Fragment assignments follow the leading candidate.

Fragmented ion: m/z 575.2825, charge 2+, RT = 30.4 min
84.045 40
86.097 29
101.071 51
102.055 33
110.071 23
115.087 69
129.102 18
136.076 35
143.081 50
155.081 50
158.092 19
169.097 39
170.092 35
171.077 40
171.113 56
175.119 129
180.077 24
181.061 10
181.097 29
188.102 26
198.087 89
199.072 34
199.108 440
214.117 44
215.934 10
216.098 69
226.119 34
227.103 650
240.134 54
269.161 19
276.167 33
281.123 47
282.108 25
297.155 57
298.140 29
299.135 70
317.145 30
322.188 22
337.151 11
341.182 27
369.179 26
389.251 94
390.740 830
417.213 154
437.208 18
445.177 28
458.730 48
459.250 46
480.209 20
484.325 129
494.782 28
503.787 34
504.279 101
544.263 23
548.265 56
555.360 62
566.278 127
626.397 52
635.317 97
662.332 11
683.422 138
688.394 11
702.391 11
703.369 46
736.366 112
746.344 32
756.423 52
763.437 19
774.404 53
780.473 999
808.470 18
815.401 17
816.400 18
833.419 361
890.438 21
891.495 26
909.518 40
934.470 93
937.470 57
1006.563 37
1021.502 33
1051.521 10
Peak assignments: 175.119 y1 | 276.167 y2 | 389.251 y3 | 504.279 y4 | 635.317 y5 | 736.366 y6 | 833.419 y7 | 417.213 y7 2+ | 934.470 y8 | 1021.502 y9 | 216.098 b2 | 317.145 b3 | 158.092 y1-NH3 | 815.401 y7-H2O | 816.400 y7-NH3 | 458.730 y8-H2O 2+ | 198.087 b2-H2O | 199.072 b2-NH3 | 299.135 b3-H2O | 101.071 a1 | 188.102 a2 | 566.278 prec-H2O 2+ | 445.177 PTMD internal | 84.045 immonium Q-NH3 | 86.097 immonium L/I
Candidate peptides: {"QSTPTMDLTR": "99%"}
Mods: none | Calculated monoisotopic mass: 1148.5496 Da | Share of listed intensity explained: 28% | Source protein: Acyl-CoA dehydrogenase (FRAAL0379, Q0RTP3) | Protein positions: 242-251 | Protein's organism: Frankia alni | Measured neutral mass: 1148.550 Da | Residues whose order the peaks leave open: none
Further peaks fit a co-eluting peptide: AAPEPGAAPLVR/2 at m/z 574.83, with 143.081 b2 | 240.134 b3 | 369.179 b4 | 484.325 y4 | 555.360 y5 | 626.397 y6 | 683.422 y7 | 780.473 y8 | 909.518 y9 | 1006.563 y10

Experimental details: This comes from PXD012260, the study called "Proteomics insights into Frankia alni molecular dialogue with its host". organism=Frankia alni ACN14a. Recorded for this sample: strain: ACN14a. Proteins were proteolysed with trypsin. Measured on Q Exactive.